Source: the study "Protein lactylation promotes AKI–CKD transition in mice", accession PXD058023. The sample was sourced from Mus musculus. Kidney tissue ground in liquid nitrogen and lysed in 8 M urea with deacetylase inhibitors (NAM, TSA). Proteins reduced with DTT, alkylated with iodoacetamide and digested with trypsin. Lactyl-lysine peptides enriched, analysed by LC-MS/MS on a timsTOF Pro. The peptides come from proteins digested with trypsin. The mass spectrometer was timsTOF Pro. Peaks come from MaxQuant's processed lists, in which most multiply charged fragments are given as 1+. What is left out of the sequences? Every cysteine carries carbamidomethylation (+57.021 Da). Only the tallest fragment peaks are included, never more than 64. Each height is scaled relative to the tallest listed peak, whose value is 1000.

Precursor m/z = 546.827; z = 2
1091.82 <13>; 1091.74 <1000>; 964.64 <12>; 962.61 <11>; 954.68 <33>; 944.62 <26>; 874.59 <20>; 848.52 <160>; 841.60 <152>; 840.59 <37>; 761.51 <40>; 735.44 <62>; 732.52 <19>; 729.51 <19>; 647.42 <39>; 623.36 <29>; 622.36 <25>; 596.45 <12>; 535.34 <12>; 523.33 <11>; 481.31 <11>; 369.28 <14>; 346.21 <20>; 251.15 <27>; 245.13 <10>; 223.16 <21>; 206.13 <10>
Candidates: {"MLLLKGFGK[+86.0368]": "very low", "MLLLK[+86.0368]GFGK": "very low"}
The peaks do not settle the modification site.
Neutral mass: 1091.639 Da
Peak identities for the leading candidate: 622.36 y5, 735.44 y6, 848.52 y7, 481.31 y8^2, 245.13 b2